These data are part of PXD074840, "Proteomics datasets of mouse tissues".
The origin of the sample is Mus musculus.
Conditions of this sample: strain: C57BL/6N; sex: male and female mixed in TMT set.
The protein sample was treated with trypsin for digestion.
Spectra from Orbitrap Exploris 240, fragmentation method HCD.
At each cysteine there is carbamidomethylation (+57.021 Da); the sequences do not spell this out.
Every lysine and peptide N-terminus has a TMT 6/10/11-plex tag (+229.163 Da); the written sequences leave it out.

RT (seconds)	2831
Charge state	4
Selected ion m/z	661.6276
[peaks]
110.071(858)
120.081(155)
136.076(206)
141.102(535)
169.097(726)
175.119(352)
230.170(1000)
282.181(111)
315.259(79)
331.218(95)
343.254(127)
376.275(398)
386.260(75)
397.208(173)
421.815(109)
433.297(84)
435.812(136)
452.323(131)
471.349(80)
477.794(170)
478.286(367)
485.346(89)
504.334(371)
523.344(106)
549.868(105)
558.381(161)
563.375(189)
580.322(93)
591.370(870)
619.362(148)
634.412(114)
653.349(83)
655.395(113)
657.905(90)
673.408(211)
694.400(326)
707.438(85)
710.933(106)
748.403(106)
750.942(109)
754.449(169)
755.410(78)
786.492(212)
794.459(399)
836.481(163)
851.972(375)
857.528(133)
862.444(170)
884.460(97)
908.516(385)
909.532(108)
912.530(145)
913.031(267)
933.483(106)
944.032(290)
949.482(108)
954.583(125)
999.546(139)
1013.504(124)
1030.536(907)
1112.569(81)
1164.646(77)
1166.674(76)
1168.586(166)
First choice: HLNLEYHSSMIADAVKK
Estimated confidence: 0.90
Mods: only the fixed ones
Intensity explained: 23%
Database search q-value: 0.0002
Organism: Mus musculus
Order taken from the database: H1-L4, S9-D13, A14-K16
Ion assignments: 110.071 (imm(H)); 136.076 (imm(Y)); 230.170 (intact tag); 376.275 (y1); 452.323 (y4++); 707.438 (b4); 710.933 (y9++); 754.449 (y10++); 836.481 (b5); 999.546 (b6)